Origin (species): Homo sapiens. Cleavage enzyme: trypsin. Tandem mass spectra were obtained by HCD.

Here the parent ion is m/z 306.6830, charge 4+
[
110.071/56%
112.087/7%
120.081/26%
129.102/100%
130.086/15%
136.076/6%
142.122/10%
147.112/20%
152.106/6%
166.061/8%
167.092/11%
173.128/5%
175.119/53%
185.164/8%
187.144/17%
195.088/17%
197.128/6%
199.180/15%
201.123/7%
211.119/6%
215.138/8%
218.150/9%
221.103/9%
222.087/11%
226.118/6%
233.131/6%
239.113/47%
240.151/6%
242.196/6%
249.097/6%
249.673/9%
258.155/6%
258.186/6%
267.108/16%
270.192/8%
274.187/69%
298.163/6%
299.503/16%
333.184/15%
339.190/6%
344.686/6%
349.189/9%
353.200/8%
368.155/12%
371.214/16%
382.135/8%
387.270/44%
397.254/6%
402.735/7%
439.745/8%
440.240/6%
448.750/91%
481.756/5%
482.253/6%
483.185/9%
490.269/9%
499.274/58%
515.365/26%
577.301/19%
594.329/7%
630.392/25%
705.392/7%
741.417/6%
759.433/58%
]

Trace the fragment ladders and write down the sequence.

With m/z 306.6830 and charge 4+, the precursor has a neutral mass of 1222.703 Da.

For the y series, read from the C-terminus and start from water plus a proton (19.018):
y1 175.119: +156.101 = R
y2 274.187: +99.068 = V
y3 387.270: +113.083 = L/I
y4 515.365: +128.095 = K
y5 630.392: +115.027 = D
y6 759.433: +129.041 = E
The last y ion falls 464.28 short of MH+, which corresponds to a gap of unknown composition

Combined: [464.28 Da]EDKLVR. These steps give only the mass of each gap. L = Leu or Ile.

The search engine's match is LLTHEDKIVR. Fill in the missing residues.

LLTH accounts for the 464.28 gap (calc. 464.275).
Its calculated mass is 1222.703 Da, and the precursor gives 1222.703.

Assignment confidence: almost certain, 99%
Interpreted peaks:
  175.12 y1
  274.19 y2
  387.27 y3
  515.37 y4
  258.19 y4^2
  630.39 y5
  759.43 y6
  448.75 y7^2
  299.50 y7^3
  499.27 y8^2
  333.18 y8^3
  594.33 b5
  249.67 y4-17^2
  741.42 y6-18
  371.21 y6-18^2
  439.75 y7-18^2
  440.24 y7-17^2
  490.27 y8-18^2
  199.18 a2
  187.14 int(LT-28)
  197.13 int(LT-18)
  211.12 int(TH-28)
  215.14 int(LT)
  221.10 int(TH-18)
  239.11 int(TH)
  249.10 int(HE-18)
  267.11 int(HE)
  368.16 int(THE)
  382.14 int(HED)
  483.19 int(THED)
  110.07 immonium H
  112.09 immonium R-17